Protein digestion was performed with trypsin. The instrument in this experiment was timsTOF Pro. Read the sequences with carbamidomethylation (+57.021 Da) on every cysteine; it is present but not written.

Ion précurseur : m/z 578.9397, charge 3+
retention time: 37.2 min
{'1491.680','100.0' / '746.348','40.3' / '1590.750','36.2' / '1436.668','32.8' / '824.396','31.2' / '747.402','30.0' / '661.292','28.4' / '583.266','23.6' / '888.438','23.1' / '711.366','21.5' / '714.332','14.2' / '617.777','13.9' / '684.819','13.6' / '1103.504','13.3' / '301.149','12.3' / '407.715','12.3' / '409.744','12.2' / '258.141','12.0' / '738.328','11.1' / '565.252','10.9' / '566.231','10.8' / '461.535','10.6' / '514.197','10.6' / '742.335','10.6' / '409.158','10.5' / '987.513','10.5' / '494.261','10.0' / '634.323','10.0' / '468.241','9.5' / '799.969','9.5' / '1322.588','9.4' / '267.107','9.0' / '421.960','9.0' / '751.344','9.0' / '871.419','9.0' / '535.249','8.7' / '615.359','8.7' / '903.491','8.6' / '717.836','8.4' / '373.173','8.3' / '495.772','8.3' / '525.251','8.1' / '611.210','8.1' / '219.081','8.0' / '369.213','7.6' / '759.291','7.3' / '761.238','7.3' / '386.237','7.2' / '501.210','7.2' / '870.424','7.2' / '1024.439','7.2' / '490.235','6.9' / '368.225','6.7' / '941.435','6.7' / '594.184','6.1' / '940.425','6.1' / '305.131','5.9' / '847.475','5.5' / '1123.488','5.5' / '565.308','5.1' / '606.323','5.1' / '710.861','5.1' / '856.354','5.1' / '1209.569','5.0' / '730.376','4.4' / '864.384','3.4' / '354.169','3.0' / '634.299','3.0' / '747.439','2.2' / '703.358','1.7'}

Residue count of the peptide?
Peptide length = 16 residues.

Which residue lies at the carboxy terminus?
Lysine, symbol K.

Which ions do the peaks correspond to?
int. SM = 219.08, b4 = 301.15, int. MYN = 409.16, y4 = 468.24, y5-H2O = 565.25, y5 = 583.27, y10²⁺ = 617.78, y11²⁺ = 661.29, y6 = 711.37, y12²⁺ = 717.84, y13²⁺ = 746.35, y15²⁺ = 824.40, y8 = 940.43, y8+i = 941.44, b10 = 1024.44, y9 = 1103.50, y13 = 1491.68, y14 = 1590.75

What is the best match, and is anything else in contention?
SGVGISMYNDKN[Deamidated]GYTK
Assignment confidence: confident

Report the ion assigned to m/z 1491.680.
The peak at m/z 1491.680 comes from y13, that is, the last 13 residues (GISMYNDKNGYTK), charge 1+.

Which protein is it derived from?
Type IX secretion system membrane protein, PorP/SprF family (SAMN05444388_108157, A0A1M5RI41), residues 108 to 123 (not unique: other genes encoding it, 1).

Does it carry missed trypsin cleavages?
Missed sites: 1, after K11.

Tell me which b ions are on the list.
b4 and b10.